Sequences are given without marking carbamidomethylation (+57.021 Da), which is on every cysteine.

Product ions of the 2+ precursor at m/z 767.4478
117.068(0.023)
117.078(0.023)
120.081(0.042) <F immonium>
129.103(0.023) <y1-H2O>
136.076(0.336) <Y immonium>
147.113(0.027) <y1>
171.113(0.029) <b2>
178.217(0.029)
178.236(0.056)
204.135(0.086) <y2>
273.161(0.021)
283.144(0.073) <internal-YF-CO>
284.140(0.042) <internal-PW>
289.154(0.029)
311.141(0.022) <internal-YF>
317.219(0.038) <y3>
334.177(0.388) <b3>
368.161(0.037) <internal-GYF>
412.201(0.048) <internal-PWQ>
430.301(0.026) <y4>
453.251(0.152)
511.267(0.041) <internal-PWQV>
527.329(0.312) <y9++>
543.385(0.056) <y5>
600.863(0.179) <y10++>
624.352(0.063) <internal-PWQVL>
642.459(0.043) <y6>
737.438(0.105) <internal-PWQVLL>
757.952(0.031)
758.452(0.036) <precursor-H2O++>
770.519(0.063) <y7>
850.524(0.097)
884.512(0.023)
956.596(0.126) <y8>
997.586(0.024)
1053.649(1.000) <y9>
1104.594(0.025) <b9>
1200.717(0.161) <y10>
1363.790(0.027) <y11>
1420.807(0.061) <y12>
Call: LGYFPWQVLLLGK [confident, 99%]
PTMs: none; Calculated monoisotopic mass: 1532.8755 Da; Error: +3.6 ppm; Share of listed intensity explained: 87%; Observed mass: 1532.881 Da; Stretches of unproven order: none

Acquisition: Proteolytic enzyme: trypsin. Setup: Orbitrap Fusion Lumos, HCD.